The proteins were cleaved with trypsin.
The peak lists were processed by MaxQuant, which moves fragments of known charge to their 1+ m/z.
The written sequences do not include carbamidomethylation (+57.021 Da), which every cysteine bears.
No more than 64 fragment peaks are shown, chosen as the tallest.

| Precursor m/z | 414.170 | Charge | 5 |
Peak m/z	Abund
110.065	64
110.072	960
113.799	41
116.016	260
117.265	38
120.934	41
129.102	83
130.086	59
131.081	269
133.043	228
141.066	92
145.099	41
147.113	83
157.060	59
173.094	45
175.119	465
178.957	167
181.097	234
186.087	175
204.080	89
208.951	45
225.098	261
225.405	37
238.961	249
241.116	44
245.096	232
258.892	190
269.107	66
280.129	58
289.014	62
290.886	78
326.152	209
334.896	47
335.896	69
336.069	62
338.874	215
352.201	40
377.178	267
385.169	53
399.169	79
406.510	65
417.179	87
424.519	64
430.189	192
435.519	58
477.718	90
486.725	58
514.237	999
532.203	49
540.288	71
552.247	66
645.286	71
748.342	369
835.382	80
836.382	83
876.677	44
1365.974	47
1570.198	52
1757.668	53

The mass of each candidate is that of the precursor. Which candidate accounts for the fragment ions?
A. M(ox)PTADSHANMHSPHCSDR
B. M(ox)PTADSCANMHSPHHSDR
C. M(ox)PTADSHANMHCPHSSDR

B. Matches among the b and y ions: 6 for A, 13 for B and 5 for C.

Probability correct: 99%
Assignments:
- 110.072: imm. H
- 133.043: imm. C(cam)
- 145.099: int TA-CO
- 173.094: int TA
- 175.119: y1
- 181.097: b2-CH4SO
- 186.087: int AN
- 225.098: int HS
- 245.096: b2
- 269.107: int MH
- 326.152: y5²⁺
- 377.178: y3
- 385.169: int PTAD
- 399.169: b4-H2O
- 406.510: y10³⁺
- 417.179: b4
- 430.189: y11³⁺
- 477.718: y8-H2O²⁺
- 486.725: y8²⁺
- 514.237: y4
- 532.203: b5
- 552.247: y9²⁺
- 748.342: y6
- 835.382: y7
- 836.382: y7 M+1